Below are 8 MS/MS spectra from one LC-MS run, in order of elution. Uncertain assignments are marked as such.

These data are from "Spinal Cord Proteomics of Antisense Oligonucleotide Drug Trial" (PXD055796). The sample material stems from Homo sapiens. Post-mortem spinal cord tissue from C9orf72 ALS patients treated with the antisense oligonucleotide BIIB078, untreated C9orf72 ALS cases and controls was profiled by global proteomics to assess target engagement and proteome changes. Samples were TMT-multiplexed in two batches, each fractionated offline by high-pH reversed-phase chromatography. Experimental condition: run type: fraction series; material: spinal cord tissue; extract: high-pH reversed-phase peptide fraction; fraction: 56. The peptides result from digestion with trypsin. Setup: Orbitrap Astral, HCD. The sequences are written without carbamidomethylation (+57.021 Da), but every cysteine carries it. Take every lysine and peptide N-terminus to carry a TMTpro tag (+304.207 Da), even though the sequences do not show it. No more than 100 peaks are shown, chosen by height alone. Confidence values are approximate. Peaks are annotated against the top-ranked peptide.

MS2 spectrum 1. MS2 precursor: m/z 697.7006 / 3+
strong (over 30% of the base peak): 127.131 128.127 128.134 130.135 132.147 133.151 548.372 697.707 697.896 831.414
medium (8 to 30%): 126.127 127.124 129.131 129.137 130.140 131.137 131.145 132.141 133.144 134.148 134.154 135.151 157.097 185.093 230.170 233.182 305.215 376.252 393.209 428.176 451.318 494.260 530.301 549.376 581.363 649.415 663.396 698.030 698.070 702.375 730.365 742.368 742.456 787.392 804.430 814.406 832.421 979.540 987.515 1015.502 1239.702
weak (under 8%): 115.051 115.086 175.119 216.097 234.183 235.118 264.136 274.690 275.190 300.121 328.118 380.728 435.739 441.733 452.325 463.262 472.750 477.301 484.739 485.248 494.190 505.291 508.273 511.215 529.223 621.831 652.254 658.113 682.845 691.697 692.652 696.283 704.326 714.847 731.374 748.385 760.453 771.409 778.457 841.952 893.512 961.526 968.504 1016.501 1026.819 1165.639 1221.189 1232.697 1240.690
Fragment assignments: -
Likeliest peptide: none found
Observed mass: 2090.080 Da

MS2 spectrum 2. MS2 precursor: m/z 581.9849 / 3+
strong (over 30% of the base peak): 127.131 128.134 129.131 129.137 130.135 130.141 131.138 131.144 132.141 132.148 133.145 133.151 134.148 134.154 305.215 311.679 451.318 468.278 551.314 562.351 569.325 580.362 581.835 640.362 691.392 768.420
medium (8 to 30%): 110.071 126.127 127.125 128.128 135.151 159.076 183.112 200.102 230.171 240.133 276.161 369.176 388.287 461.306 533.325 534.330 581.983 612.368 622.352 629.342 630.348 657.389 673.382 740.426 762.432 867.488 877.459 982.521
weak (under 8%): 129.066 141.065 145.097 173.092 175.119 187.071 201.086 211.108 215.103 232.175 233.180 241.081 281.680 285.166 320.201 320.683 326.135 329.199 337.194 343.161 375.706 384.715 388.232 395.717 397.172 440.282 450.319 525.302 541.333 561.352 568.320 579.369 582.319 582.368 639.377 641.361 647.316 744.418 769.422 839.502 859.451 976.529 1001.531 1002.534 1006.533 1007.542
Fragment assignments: 768.420 -> b4; 640.362 -> b3; 569.325 -> b2; 132.148 -> reporter; 551.314 -> b2-H2O; 131.138 -> reporter; 130.141 -> reporter; 451.318 -> y1; 562.351 -> y2-H2O; 468.278 -> b1; 305.215 -> intact tag; 133.145 -> reporter; 130.135 -> reporter; 132.141 -> reporter; 128.134 -> reporter; 134.148 -> reporter; 129.131 -> reporter; 131.144 -> reporter; 129.137 -> reporter; 127.131 -> reporter; 691.392 -> y3; 134.154 -> reporter; 580.362 -> y2; 133.151 -> reporter; 135.151 -> reporter; 127.125 -> reporter; 128.128 -> reporter; 581.983 -> parent 3+; 126.127 -> reporter; 877.459 -> y5; 673.382 -> y3-H2O; 740.426 -> a4; 159.076 -> internal-DA-CO; 762.432 -> y4; 982.521 -> b6; 612.368 -> a3; 200.102 -> internal-AQ; 867.488 -> b5; 622.352 -> b3-H2O; 769.422 -> b4 isotope; 440.282 -> a1; 173.092 -> internal-TA; 215.103 -> internal-VD; 241.081 -> internal-E[-18.0106]E; 641.361 -> b3 isotope; 187.071 -> internal-DA; 397.172 -> internal-VDAE[-18.0106]; 343.161 -> internal-QVD; 337.194 -> y3-H2O 2+; 859.451 -> y5-H2O; 976.529 -> y6; 744.418 -> y4-H2O; 582.319 -> parent 3+ isotope; 281.680 -> y2-H2O 2+; 541.333 -> a2; 145.097 -> internal-TA-CO
Likeliest peptide: YTAQVDAE[-18.0106]EK
Confidence: 0.55
Not ruled out: YTAQVDAEE[-18.0106]K (prob. 0.35)
Observed mass: 1742.933 Da

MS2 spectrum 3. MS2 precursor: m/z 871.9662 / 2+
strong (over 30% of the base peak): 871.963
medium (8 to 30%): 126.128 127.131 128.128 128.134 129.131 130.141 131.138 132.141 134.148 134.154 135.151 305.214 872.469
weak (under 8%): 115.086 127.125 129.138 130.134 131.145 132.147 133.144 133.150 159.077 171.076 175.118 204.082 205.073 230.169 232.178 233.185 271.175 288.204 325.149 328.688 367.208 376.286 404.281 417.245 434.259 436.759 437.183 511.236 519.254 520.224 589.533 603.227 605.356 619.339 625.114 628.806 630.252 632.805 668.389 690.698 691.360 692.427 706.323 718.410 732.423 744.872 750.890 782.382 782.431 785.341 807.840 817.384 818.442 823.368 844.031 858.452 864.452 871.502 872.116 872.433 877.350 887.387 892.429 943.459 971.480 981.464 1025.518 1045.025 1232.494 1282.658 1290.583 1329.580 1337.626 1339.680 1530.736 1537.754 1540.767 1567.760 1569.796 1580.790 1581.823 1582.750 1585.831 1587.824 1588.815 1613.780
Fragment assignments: 871.963 -> parent 2+; 130.141 -> reporter; 131.138 -> reporter; 134.154 -> reporter; 128.134 -> reporter; 127.131 -> reporter; 134.148 -> reporter; 129.131 -> reporter; 132.141 -> reporter; 128.128 -> reporter; 126.128 -> reporter; 135.151 -> reporter; 872.469 -> parent 2+ isotope; 305.214 -> intact tag; 288.204 -> y2; 131.145 -> reporter; 129.138 -> reporter; 133.150 -> reporter; 127.125 -> reporter; 132.147 -> reporter; 130.134 -> reporter; 175.118 -> y1; 404.281 -> b1; 133.144 -> reporter; 718.410 -> y6; 1025.518 -> b6; 376.286 -> a1; 417.245 -> y3; 619.339 -> y5; 271.175 -> y2-NH3; 782.431 -> b4; 668.389 -> b3
Likeliest peptide: VTYNNEVTTEIR
Confidence: 0.99
Not ruled out: none
Mass error: +0.4 ppm
Share of listed intensity explained: 73%
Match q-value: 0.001
Observed mass: 1741.918 Da

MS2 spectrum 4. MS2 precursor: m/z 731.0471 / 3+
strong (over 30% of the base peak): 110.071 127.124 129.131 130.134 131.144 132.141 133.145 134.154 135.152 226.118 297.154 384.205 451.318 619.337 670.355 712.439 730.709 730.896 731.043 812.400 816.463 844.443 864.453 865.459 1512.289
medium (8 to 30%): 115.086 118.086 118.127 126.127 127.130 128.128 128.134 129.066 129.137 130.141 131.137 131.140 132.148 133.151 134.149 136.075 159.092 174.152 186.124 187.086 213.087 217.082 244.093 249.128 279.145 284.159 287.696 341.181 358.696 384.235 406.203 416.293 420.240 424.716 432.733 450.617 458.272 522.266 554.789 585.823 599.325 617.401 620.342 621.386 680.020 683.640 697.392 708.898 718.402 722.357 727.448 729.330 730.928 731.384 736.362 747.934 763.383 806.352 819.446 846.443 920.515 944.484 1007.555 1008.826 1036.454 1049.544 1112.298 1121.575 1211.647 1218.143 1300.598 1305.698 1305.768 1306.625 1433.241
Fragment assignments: 864.453 -> y8; 619.337 -> b3; 731.043 -> parent 3+ isotope; 865.459 -> y8 isotope; 297.154 -> internal-PQA; 127.124 -> reporter; 134.154 -> reporter; 135.152 -> reporter; 129.131 -> reporter; 670.355 -> y6; 132.141 -> reporter; 131.144 -> reporter; 844.443 -> b5; 130.134 -> reporter; 730.709 -> parent 3+; 384.205 -> y7 2+; 133.145 -> reporter; 130.141 -> reporter; 132.148 -> reporter; 128.128 -> reporter; 159.092 -> immonium W; 458.272 -> y4; 127.130 -> reporter; 126.127 -> reporter; 846.443 -> y8-H2O; 129.137 -> reporter; 620.342 -> b3 isotope; 134.149 -> reporter; 522.266 -> internal-PQPQA; 731.384 -> parent 3+ 2nd isotope; 133.151 -> reporter; 128.134 -> reporter; 131.140 -> reporter; 131.137 -> reporter; 186.124 -> y3 2+; 1121.575 -> y10; 284.159 -> internal-SPV; 432.733 -> y8 2+
Likeliest peptide: QADPQPQAWPPPDSPVR via the M+1 peak
Confidence: 0.99
Not ruled out: none
Share of listed intensity explained: 49%
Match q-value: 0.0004
Observed mass: 2190.119 Da (M+1 peak)

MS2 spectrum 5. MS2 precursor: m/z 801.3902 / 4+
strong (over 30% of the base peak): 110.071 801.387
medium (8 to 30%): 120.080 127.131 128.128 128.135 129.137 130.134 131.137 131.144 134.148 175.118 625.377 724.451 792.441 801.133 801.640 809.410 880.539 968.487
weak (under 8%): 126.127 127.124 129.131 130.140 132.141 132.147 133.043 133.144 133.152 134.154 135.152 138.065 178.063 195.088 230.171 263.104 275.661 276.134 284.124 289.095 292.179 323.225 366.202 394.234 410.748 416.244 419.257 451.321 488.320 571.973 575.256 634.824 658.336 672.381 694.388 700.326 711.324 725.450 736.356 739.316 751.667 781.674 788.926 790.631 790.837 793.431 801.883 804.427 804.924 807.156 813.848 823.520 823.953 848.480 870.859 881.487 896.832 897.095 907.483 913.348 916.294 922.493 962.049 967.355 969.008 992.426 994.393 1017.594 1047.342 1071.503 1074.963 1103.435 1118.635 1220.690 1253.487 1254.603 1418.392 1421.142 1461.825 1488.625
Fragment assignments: 801.387 -> parent 4+ isotope; 110.071 -> immonium H; 801.133 -> parent 4+; 625.377 -> y5; 129.137 -> reporter; 128.135 -> reporter; 131.137 -> reporter; 880.539 -> y8; 175.118 -> y1; 801.640 -> parent 4+ 2nd isotope; 127.131 -> reporter; 134.148 -> reporter; 120.080 -> immonium F; 128.128 -> reporter; 130.134 -> reporter; 724.451 -> y6; 131.144 -> reporter; 809.410 -> b4; 129.131 -> reporter; 488.320 -> y4; 127.124 -> reporter; 133.152 -> reporter; 134.154 -> reporter; 130.140 -> reporter; 823.520 -> y7; 133.144 -> reporter; 1071.503 -> b6; 135.152 -> reporter; 126.127 -> reporter; 1017.594 -> y9; 1254.603 -> y21 2+; 132.141 -> reporter; 419.257 -> b1; 788.926 -> y14 2+; 1118.635 -> y10; 870.859 -> b11 2+; 132.147 -> reporter; 133.043 -> immonium C(cam); 1461.825 -> y13; 571.973 -> y15 3+; 1488.625 -> b9; 725.450 -> y6 isotope; 694.388 -> b3
Likeliest peptide: NFQDFDCQEHDIETTHGVVHVTIR via the M+1 peak
Confidence: 0.99
Not ruled out: none
Share of listed intensity explained: 66%
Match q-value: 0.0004
Observed mass: 3201.532 Da (M+1 peak)

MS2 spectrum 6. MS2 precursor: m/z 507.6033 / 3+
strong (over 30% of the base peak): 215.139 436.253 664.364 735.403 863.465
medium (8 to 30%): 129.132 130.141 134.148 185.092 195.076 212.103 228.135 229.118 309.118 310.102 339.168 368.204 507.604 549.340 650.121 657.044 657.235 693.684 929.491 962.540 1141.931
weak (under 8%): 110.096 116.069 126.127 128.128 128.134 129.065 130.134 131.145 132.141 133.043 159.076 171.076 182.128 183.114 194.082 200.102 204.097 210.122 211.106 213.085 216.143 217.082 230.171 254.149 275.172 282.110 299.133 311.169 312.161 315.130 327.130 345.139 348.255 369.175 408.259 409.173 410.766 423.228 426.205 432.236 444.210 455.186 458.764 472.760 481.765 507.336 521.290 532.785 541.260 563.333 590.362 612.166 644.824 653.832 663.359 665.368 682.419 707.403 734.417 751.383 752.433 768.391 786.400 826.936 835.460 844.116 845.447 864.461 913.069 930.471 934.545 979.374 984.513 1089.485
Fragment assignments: 664.364 -> b3; 215.139 -> y2; 863.465 -> b5; 436.253 -> b1; 735.403 -> b4; 549.340 -> b2; 185.092 -> internal-DP-CO; 130.141 -> reporter; 962.540 -> b6; 228.135 -> internal-QV; 229.118 -> internal-LD; 507.604 -> parent 3+; 134.148 -> reporter; 129.132 -> reporter; 327.130 -> internal-QTD-H2O; 128.128 -> reporter; 345.139 -> internal-QTD; 408.259 -> a1; 864.461 -> b5 isotope; 217.082 -> internal-TD; 128.134 -> reporter; 786.400 -> y7; 200.102 -> internal-AQ; 541.260 -> y5-H2O; 665.368 -> b3 isotope; 444.210 -> internal-VQTD; 126.127 -> reporter; 130.134 -> reporter; 216.143 -> y2 isotope; 132.141 -> reporter; 213.085 -> internal-DP; 845.447 -> b5-H2O; 768.391 -> y7-H2O; 315.130 -> internal-DAQ; 312.161 -> y3-H2O; 131.145 -> reporter
Likeliest peptide: MLDAQVQTDPV
Confidence: 0.99
Not ruled out: none
Mass error: +0.3 ppm
Share of listed intensity explained: 61%
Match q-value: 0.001
Observed mass: 1519.788 Da

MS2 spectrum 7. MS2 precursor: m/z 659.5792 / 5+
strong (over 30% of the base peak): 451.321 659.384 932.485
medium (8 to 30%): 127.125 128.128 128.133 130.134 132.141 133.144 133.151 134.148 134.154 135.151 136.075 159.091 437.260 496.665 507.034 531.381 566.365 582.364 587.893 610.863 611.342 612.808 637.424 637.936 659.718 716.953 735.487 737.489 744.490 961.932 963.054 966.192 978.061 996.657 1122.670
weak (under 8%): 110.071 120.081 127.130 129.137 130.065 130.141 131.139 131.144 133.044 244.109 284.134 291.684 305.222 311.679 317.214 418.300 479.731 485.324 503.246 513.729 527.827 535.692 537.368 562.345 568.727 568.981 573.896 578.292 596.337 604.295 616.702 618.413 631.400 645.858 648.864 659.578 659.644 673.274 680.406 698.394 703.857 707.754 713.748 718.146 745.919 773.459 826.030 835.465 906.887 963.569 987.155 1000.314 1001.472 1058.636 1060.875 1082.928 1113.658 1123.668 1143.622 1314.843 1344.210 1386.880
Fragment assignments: 659.384 -> parent 5+; 451.321 -> y1; 132.141 -> reporter; 744.490 -> b9 2+; 127.125 -> reporter; 159.091 -> immonium W; 136.075 -> immonium Y; 133.144 -> reporter; 587.893 -> b6 2+; 133.151 -> reporter; 637.424 -> b7 2+; 582.364 -> y2; 128.128 -> reporter; 130.134 -> reporter; 735.487 -> b9-H2O 2+; 134.148 -> reporter; 963.054 -> b12 2+; 134.154 -> reporter; 128.133 -> reporter; 135.151 -> reporter; 531.381 -> b2; 131.139 -> reporter; 1113.658 -> b15 2+; 131.144 -> reporter; 659.578 -> parent 5+ isotope; 133.044 -> immonium C(cam); 826.030 -> b10 2+; 130.141 -> reporter; 418.300 -> b1; 291.684 -> y2 2+; 129.137 -> reporter; 127.130 -> reporter
Likeliest peptide: LLKPGGVLTYCNLTSWGELMK via the M+1 peak
Confidence: 0.99
Not ruled out: none
Share of listed intensity explained: 44%
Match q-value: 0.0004
Observed mass: 3292.860 Da (M+1 peak)

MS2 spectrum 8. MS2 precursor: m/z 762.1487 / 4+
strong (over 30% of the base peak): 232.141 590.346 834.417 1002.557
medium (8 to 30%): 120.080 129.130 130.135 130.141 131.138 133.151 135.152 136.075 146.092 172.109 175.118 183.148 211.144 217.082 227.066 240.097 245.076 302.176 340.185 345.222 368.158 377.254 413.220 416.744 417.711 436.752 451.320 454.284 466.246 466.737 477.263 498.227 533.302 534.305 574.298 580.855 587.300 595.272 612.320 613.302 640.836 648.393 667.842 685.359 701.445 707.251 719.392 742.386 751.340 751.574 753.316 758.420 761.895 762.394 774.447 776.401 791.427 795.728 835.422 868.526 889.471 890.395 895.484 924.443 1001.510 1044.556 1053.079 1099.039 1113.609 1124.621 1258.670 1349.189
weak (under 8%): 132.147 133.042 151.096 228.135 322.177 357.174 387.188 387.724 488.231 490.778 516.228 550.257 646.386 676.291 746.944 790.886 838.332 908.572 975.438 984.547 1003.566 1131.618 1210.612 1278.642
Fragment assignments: 834.417 -> b5; 590.346 -> b3; 232.141 -> y2; 1002.557 -> y9; 889.471 -> y8; 533.302 -> y5; 131.138 -> reporter; 130.135 -> reporter; 761.895 -> parent 4+; 719.392 -> b4; 835.422 -> b5 isotope; 685.359 -> y12-NH3 2+; 1258.670 -> y11; 133.151 -> reporter; 130.141 -> reporter; 791.427 -> y14-NH3 2+; 135.152 -> reporter; 345.222 -> y3; 774.447 -> y7; 477.263 -> b2; 534.305 -> y5 isotope; 129.130 -> reporter; 340.185 -> internal-PLE; 175.118 -> y1; 1044.556 -> b7; 1003.566 -> y9 isotope; 387.724 -> y7 2+; 322.177 -> internal-PLE-H2O; 132.147 -> reporter; 646.386 -> y6; 357.174 -> internal-QLD; 387.188 -> internal-DTGL; 984.547 -> y9-H2O
Likeliest peptide: DGLEDPLEDTGLVQQQLDQLSTIGR via the M+1 peak
Confidence: 0.99
Not ruled out: none
Share of listed intensity explained: 43%
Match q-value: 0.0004
Observed mass: 3044.566 Da (M+1 peak)